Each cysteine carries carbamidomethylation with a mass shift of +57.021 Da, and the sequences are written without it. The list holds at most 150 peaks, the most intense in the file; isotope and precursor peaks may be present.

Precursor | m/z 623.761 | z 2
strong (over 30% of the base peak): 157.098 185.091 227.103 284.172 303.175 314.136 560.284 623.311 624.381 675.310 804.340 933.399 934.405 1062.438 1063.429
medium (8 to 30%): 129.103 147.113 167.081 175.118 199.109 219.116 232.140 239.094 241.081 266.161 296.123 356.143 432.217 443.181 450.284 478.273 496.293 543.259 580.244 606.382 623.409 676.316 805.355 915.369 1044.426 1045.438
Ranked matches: {"SPEEEDQEAGR": "very strong, 99%"}
Formula: C48H75N15O24; Matched intensity: 68%; Source protein: Nestin (Nes, P21263); Taxon: Rattus norvegicus; Observed mass: 1245.507 Da; Residues the ladder does not order: none
Matched peaks:
175.118: y1
232.140: y2
303.175: y3
432.217: y4
560.284: y5
675.310: y6
804.340: y7
933.399: y8
1062.438: y9
580.244: y10^2+
185.091: b2
314.136: b3
443.181: b4
543.259: y5-NH3
915.369: y8-H2O
1044.426: y9-H2O
167.081: b2-H2O
296.123: b3-H2O
157.098: a2
199.109: int PE-CO
227.103: int PE
356.143: int PEE
676.316: y6 isotope
934.405: y8 isotope
1045.438: y9-H2O isotope

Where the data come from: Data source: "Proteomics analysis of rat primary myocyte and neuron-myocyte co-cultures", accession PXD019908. Source organism: Rattus norvegicus. Sample details: material: neonatal cardiomyocyte and sympathetic neuron co-culture cells; treatment: co-culture with sympathetic stellate neurons. Cleavage enzyme: trypsin. Data were collected on Q Exactive.